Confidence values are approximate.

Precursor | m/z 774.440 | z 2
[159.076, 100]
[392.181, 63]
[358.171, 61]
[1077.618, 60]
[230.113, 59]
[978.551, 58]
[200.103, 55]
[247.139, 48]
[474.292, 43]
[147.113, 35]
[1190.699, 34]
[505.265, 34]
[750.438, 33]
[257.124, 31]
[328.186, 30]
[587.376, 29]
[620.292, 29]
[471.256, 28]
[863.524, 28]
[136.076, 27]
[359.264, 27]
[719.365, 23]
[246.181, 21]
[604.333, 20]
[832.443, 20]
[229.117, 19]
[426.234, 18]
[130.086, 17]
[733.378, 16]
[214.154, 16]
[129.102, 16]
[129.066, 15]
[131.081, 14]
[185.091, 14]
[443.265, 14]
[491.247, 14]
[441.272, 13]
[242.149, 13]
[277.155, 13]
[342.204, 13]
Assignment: TGAQLVDLYIDLVK
Probability: 99%
Modifications: none
Theoretical neutral mass: 1546.8607 Da
Cleavages seen: 12 of 13
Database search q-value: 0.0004
Precursor neutral mass: 1546.865 Da
Peaks accounted for: y1 = 147.11, y2 = 246.18, y3 = 359.26, y4 = 474.29, y5 = 587.38, y6 = 750.44, y7 = 863.52, y8 = 978.55, y9 = 1077.62, y10 = 1190.70, b2 = 159.08, b3 = 230.11, b4 = 358.17, b5 = 471.26, y1-H2O = 129.10, y1-NH3 = 130.09, a2 = 131.08, int(GA) = 129.07, int(AQ) = 200.10, int(QL-CO) = 214.15, int(DL) = 229.12, int(QL) = 242.15, int(GAQ) = 257.12, int(LY) = 277.16, int(LVD) = 328.19, int(IDL) = 342.20, int(DLY) = 392.18, int(LVDL) = 441.27, int(VDLY) = 491.25, int(DLYI) = 505.27, immonium Y = 136.08

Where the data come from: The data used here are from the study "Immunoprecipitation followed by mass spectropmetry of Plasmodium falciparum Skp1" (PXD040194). Organism of origin: Plasmodium falciparum 3D7. Saponin-isolated asexual parasites lysed in NP-40 buffer; GFP-Trap immunoprecipitation; SDS elution, short-stacked SDS-PAGE band, in-gel trypsin digestion; LC-MS/MS on Q Exactive HF with HCD fragmentation; Proteome Discoverer/Sequest HT results. Digestion of the proteins employed trypsin. Instrument used: Q Exactive HF. Fragmentation used: HCD.